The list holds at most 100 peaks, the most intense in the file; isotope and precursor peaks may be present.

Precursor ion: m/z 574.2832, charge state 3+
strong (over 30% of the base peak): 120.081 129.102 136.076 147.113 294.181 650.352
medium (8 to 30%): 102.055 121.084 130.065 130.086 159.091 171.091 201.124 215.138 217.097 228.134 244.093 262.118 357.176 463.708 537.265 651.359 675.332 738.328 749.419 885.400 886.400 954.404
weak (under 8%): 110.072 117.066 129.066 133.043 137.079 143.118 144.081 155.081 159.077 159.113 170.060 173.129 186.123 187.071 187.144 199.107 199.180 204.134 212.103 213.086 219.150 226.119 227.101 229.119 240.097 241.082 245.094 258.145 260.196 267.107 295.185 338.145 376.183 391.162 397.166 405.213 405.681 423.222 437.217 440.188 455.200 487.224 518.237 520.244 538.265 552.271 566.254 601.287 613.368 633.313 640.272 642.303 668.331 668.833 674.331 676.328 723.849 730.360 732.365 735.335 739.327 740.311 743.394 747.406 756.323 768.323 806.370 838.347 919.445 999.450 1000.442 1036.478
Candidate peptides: {"[+42.0106]-SQQERDWVLNEFK": "confident"}
PTMs: acetylation on the N-terminus
Elemental formula: C76H113N21O25
Calculated mass: 1719.8216 Da
Precursor error: +3.6 ppm
Explained intensity: 53%
Bonds covered: 8 of 12
Source protein: Probable ATP-dependent RNA helicase DDX5 (DDX5, P17844)
Location: 376-388
Taxon: Homo sapiens
Observed mass: 1719.828 Da
Assigned peaks: a1 at 102.055, imm F at 120.081, imm F M+1 at 121.084, y1-18 at 129.102, y1-17 at 130.086, y1 at 147.113, imm W at 159.091, internal LN at 228.134, b2-18 at 240.097, b2-17 at 241.082, internal NE at 244.093, y2 at 294.181, y2 M+1 at 295.185, internal LNE at 357.176, internal NEF at 391.162, y3-18 at 405.213, y3 at 423.222, y4-17 at 520.244, y4 at 537.265, y4 M+1 at 538.265, y5 at 650.352, y5 M+1 at 651.359, y10^2 at 668.331, y10^2 M+1 at 668.833, y11-17^2 at 723.849, y11^2 at 732.365, y6 at 749.419, b6-18 at 768.323, b7-18 at 954.404

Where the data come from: The origin of the sample is Homo sapiens. Sample conditions: material: colorectal tissue, microdissected cells (FFPE); clinical group: cancer. Enzyme used for proteolysis: trypsin. Dissociation method: HCD.